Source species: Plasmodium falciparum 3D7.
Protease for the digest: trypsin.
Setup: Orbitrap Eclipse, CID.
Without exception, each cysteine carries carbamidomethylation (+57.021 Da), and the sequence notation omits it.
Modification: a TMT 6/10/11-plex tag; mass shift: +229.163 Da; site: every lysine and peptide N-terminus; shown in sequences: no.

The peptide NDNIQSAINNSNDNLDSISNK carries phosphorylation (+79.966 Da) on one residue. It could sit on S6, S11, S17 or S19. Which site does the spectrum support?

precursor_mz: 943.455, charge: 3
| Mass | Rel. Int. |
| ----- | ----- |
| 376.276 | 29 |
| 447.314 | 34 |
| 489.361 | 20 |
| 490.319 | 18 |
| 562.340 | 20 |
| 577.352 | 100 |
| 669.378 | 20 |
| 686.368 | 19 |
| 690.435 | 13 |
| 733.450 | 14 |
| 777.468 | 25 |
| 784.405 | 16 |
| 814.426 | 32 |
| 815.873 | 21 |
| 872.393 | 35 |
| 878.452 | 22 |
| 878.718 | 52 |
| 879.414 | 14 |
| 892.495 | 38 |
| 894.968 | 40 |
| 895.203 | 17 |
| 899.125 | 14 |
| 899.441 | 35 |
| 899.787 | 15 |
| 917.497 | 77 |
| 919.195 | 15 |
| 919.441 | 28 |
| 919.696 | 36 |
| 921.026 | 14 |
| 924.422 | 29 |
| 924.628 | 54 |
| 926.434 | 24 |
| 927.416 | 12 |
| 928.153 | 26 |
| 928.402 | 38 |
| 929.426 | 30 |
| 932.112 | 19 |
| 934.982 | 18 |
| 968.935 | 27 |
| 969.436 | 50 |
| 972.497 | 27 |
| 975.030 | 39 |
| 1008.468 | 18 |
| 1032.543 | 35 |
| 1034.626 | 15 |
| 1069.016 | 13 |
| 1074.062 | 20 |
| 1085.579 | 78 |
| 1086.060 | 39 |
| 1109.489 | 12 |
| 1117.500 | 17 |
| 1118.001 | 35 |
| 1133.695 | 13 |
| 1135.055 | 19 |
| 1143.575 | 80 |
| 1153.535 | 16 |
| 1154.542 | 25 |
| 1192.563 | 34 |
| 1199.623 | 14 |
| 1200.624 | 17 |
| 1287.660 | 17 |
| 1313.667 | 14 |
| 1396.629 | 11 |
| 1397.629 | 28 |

y13++ at 872.393, b7 at 972.497 and b8 at 1085.579 can be matched with the modification on S11, but not with it on S6. Localization to S11 is in line with y5 at 777.468 and y6 at 892.495; localization to S17 is not. Agreement with y3 at 577.352, y5 at 777.468 and y6 at 892.495 is found for S11 but not for S19. The modification sits at S11, so the peptide is NDNIQSAINNS(ph)NDNLDSISNK.

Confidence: 0.99
Fragment ions:
y1	376.276
y2	490.319
y3	577.352
b4	686.368
y4	690.435
y5	777.468
b5	814.426
y13++	872.393
y6	892.495
b7	972.497
b8	1085.579
b9	1199.623
b9 M+1	1200.624
b10	1313.667